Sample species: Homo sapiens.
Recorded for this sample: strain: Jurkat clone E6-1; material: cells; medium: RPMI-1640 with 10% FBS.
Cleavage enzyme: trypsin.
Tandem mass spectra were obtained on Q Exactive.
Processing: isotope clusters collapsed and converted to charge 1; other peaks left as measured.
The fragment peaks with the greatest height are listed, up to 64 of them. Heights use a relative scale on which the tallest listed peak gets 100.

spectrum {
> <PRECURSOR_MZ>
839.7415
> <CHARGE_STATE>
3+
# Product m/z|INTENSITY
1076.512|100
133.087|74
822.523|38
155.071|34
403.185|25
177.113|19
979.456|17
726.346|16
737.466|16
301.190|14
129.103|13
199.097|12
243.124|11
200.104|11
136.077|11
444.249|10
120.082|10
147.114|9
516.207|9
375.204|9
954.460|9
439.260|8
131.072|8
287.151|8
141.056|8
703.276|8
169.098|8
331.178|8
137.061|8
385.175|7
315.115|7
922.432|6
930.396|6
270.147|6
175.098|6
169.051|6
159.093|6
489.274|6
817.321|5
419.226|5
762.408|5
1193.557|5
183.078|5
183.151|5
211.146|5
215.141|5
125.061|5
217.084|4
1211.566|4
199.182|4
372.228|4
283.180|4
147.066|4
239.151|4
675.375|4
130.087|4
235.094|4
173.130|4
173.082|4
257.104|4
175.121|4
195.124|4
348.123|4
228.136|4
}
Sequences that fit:
* AQNSDPILDTSSLVPGC(+57.02)SSVDNIK (0.90)
Mods: carbamidomethylation on C17 | Mass error: -1.5 ppm | Matched intensity: 33% | Backbone bonds with an ion: 11 of 23 | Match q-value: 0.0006 | Source protein: DNA-directed RNA polymerase II subunit GRINL1A (POLR2M, P0CAP2) | Taxon: Homo sapiens
Fragment annotation: y(1) 147.11 | y(4) 489.27 | y(6) 675.38 | y(7) 762.41 | y(8) 922.43 | y(9) 979.46 | y(10) 1076.51 | b(2) 200.10 | b(5) 516.21 | b(7) 726.35 | b(9) 954.46 | y(1)-H2O 129.10 | y(1)-NH3 130.09 | b(2)-NH3 183.08 | b(12)-H2O 1211.57 | int(PGC(+57.02)) 315.12 | int(DPIL) 439.26